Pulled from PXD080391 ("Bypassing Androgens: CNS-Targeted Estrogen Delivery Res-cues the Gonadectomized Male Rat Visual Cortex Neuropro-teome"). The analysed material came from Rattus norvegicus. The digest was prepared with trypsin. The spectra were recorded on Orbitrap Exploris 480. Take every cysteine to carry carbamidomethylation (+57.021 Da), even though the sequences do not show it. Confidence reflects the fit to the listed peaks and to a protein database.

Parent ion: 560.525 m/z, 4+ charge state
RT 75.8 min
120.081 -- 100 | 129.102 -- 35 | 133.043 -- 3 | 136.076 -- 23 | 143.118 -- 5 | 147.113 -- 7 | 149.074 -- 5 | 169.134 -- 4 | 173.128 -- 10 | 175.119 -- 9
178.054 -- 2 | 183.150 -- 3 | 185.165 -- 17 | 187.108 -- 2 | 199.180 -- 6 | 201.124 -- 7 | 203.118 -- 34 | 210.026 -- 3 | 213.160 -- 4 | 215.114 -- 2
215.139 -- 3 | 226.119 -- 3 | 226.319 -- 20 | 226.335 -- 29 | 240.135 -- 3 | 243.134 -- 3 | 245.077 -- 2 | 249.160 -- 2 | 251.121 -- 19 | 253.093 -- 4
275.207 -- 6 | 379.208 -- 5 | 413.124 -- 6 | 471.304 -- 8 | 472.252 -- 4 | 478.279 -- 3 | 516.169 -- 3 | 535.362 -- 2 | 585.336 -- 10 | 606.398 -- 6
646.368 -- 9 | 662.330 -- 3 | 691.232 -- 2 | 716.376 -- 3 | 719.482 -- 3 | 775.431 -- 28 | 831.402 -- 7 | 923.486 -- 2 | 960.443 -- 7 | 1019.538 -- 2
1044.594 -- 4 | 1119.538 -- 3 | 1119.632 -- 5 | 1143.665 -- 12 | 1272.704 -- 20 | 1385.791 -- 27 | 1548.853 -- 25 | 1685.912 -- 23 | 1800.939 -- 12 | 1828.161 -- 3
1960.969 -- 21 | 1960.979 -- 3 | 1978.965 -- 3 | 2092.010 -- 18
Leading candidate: FMCDHYLEVLREPAVFGR
Match confidence: firm, 99%
Theoretical neutral mass: 2238.0714 Da | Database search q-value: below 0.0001 | Protein: Kelch repeat and BTB domain containing 11 (Kbtbd11, D4A5J1) | Protein's organism: Rattus norvegicus | Stretches of unproven order: L10-E12, P13-A14, F16-G17
Fragment annotation:
y1 175.119
y3 379.208
y4 478.279
y6 646.368
y9 1044.594
y10 1143.665
y11 1272.704
y12 1385.791
y13 1548.853
y14 1685.912
y15 1800.939
y16 1960.969
y17 2092.010
b5 691.232
y2-NH3 215.114
a2 251.121
internal VL-CO 185.165
internal VL 213.160
internal LE-CO 215.139
internal LE 243.134
internal DH 253.093
internal CDH 413.124
internal PAVFG 472.252
imm. F 120.081
imm. C(cam) 133.043
imm. Y 136.076